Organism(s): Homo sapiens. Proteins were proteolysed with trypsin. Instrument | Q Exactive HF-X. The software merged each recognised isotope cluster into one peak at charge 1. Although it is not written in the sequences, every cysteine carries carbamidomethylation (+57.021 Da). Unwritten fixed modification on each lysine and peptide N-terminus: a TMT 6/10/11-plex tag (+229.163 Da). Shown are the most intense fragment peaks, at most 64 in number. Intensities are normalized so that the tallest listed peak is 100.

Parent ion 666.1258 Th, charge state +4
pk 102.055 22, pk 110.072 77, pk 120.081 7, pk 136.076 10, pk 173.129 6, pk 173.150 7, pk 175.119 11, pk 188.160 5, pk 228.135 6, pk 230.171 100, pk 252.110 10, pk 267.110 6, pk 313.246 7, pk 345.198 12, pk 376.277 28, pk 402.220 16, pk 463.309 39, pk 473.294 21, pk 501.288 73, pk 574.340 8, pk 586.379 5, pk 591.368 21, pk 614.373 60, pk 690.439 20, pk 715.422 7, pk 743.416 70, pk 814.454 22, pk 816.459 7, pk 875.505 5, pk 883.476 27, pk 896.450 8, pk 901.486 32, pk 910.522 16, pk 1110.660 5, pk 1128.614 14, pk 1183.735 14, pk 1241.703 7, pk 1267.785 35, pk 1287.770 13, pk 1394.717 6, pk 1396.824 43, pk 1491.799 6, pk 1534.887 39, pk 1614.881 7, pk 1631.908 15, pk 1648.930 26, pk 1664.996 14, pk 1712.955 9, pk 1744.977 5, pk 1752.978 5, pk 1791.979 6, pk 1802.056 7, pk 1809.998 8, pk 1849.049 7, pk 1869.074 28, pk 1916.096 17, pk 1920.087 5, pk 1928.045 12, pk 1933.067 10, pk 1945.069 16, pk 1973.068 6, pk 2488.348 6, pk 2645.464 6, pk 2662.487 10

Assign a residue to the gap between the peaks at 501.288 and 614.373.
The spacing comes out at 113.085. That corresponds to leucine or isoleucine (L/I), residue mass 113.084.

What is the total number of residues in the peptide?
The peptide is 18 residues long.

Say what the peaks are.
376.277 y1; 463.309 y2; 591.368 y3; 690.439 y4; 910.522 y6; 1267.785 y7; 1396.824 y8; 345.198 b1; 402.220 b2; 501.288 b3; 614.373 b4; 743.416 b5; 814.454 b6; 901.486 b7; 1128.614 b9; 1394.717 b11; 574.340 y3-NH3; 883.476 b7-H2O; 1791.979 b13-NH3; 473.294 a3; 586.379 a4; 715.422 a5; 228.135 int. IN; 252.110 int. NH; 267.110 int. HE; 102.055 immonium E; 110.072 immonium H; 136.076 immonium Y; 230.171 whole tag

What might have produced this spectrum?
DGVIEASINHEKGYVQSK (confidence 0.99)

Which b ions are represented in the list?
b1, b2, b3, b4, b5, b6, b7, b9 and b11.